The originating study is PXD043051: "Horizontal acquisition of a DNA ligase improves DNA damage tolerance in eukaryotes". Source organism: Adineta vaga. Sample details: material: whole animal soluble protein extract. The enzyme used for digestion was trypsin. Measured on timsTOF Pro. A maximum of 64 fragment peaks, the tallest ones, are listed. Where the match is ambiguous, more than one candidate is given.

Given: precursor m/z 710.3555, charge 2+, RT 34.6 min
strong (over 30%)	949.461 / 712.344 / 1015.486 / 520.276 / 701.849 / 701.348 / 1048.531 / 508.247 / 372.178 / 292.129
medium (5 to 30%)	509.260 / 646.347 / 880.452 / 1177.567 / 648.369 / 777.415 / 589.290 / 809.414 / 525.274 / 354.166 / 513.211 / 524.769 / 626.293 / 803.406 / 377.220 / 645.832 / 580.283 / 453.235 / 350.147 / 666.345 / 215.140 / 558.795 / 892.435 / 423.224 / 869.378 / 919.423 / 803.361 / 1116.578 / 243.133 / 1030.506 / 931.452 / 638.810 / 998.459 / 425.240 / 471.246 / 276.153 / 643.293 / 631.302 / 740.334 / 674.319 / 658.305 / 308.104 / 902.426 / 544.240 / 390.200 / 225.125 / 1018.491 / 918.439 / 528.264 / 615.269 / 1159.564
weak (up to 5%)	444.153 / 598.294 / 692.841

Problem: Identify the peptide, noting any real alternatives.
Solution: ELDIGDEKPFEK (99%)

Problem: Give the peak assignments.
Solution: 276.153 [y2 +EK], 423.224 [y3 +F], 520.276 [y4 +P], 648.369 [y5 +K], 777.415 [y6 +E], 892.435 [y7 +D], 949.461 [y8 +G], 1177.567 [y10 +DI], 589.290 [y10 2+], 645.832 [y11 2+ +L], 243.133 [b2 +EL], 471.246 [b4 +DI], 528.264 [b5 +G], 643.293 [b6 +D], 931.452 [y8-H2O], 1159.564 [y10-H2O], 580.283 [y10-H2O 2+], 225.125 [b2-H2O], 453.235 [b4-H2O], 215.140 [a2], 701.348 [precursor-H2O 2+], 701.849 [precursor-H2O 2+ isotope]

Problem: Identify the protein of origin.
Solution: Isochorismatase domain-containing protein 1 (EDS130_LOCUS8691, A0A815U8D4, Adineta ricciae), residues 68 to 79.

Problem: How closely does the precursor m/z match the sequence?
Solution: The deviation from the calculated m/z of 710.3537 is +2.5 ppm.

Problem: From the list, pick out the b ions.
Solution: b2, b4, b5 and b6.

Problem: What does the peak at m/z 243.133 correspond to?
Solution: The annotation at m/z 243.133 is b2, which stands for the first 2 residues (EL), charge 1+.